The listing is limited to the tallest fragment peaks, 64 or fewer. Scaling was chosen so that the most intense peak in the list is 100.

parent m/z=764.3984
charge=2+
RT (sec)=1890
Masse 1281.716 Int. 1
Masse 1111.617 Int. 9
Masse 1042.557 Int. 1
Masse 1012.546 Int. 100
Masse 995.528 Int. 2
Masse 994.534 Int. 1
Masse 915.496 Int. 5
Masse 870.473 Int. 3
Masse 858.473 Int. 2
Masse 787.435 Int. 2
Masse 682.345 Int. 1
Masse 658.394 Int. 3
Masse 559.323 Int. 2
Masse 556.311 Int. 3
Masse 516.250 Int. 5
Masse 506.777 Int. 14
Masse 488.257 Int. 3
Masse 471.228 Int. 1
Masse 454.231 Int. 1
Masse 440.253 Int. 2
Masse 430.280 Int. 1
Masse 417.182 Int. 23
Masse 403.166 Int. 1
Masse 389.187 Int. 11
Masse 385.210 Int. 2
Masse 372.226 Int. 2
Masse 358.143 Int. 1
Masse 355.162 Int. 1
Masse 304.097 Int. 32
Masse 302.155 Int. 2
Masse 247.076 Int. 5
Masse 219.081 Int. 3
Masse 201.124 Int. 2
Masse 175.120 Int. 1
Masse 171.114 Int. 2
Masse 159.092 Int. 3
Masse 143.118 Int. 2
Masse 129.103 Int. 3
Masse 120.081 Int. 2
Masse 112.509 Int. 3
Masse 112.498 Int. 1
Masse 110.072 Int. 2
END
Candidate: DMGLVPGAEVEVVGR, 0.99
Elemental formula: C65H110N18O22S | Precursor error: +3.9 ppm | Explained intensity: 90% | Backbone bonds with an ion: 11 of 14 | Protein match: Ferrous iron transport protein A, putative (DVU_2572, Q728N1) | Observed mass: 1526.782 Da
Identified fragments:
- GL-CO internal, 143.118
- GL internal, 171.114
- y1, 175.120
- a2, 219.081
- b2, 247.076
- MGL internal, 302.155
- b3, 304.097
- PGAE internal, 355.162
- EVVG internal, 385.210
- a4, 389.187
- b4, 417.182
- y4, 430.280
- PGAEV internal, 454.231
- a5, 488.257
- y10++, 506.777
- b5, 516.250
- y11++, 556.311
- y5, 559.323
- y6, 658.394
- y7, 787.435
- y8, 858.473
- y9, 915.496
- y10-H2O, 994.534
- y10-NH3, 995.528
- y10, 1012.546
- y11, 1111.617
- y13, 1281.716

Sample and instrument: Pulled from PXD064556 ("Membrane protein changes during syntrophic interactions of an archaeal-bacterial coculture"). Species listed for the study: Nitratidesulfovibrio vulgaris str. Hildenborough and Methanococcus maripaludis S2. Recorded for this sample: material: whole cells; medium: CCMA medium, anaerobic, 37 °C; time: stationary phase. Proteins were proteolysed with trypsin. Acquisition details: instrument Orbitrap Exploris 480, fragmentation HCD.